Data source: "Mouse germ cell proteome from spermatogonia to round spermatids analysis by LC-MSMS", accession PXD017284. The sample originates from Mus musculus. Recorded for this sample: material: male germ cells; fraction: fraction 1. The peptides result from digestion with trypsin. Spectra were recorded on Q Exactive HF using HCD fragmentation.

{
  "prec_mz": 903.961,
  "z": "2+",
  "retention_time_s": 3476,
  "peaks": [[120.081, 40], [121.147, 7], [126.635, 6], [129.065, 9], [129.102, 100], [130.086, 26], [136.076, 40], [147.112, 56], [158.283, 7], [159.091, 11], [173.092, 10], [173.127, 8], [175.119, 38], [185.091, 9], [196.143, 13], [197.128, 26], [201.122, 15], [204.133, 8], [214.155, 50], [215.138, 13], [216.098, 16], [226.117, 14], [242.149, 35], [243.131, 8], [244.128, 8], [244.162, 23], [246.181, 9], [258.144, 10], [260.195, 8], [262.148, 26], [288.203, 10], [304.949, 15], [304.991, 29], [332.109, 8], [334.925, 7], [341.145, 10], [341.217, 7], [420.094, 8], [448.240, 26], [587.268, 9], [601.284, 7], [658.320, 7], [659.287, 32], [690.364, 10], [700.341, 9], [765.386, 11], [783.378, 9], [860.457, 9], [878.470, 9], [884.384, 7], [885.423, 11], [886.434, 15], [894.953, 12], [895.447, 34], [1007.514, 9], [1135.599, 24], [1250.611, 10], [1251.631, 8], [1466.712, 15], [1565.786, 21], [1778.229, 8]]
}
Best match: QIVSEDKELFNLESR
Conf.: very high
PTMs: none
Share of listed intensity explained: 35%
Bonds covered: 8 of 14
Precursor neutral mass: 1805.907 Da
Matched peaks: {"120.081": "imm(F)", "175.119": "y1", "214.155": "a2", "242.149": "b2", "262.148": "y2", "332.109": "internal-SED", "341.217": "b3", "601.284": "y5-NH3", "765.386": "y6", "783.378": "b7-NH3", "860.457": "y7-H2O", "878.470": "y7", "894.953": "p-H2O^2+", "895.447": "p-NH3^2+", "1007.514": "y8", "1135.599": "y9", "1466.712": "y12", "1565.786": "y13"}